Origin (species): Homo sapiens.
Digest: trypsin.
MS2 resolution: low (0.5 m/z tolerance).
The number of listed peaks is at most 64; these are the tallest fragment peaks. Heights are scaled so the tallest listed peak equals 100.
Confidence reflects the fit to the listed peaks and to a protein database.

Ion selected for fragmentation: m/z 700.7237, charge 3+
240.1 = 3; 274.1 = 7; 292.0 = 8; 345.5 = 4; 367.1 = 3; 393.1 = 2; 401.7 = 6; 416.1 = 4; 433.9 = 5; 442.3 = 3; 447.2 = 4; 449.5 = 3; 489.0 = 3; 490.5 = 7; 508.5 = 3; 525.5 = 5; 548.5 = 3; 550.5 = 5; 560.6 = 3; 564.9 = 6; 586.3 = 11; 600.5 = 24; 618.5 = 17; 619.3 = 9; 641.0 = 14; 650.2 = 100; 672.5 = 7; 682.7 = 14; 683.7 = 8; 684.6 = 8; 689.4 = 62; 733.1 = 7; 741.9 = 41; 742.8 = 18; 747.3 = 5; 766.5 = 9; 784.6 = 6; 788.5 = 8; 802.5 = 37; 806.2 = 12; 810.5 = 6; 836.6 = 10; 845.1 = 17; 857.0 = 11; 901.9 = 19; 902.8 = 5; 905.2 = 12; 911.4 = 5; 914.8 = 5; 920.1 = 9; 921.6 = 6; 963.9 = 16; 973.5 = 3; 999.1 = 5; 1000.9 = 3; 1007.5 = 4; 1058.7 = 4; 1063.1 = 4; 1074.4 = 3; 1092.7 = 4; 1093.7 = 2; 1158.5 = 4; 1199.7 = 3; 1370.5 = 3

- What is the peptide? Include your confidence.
  VAQLLERW(+3.99)QAVLAQTDVR
P(correct): 85%

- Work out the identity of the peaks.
  274.1  y2
490.5  y4
618.5  y5
689.4  y6
345.5  y6 2+
802.5  y7
788.5  y13 2+
845.1  y14 2+
901.9  y15 2+
525.5  b5
810.5  b7
1000.9  b8
564.9  b9 2+
1199.7  b10
650.2  b11 2+
741.9  b13 2+
806.2  b14 2+
963.9  b17 2+
672.5  y6-NH3
784.6  y7-H2O
641.0  b11-H2O 2+
905.2  b16-H2O 2+
600.5  b10 2+ or y5-H2O
619.3  y5 isotope

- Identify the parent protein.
  Plectin (PLEC, Q15149), residues 1318 to 1335.

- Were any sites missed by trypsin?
  1 in total, after R7.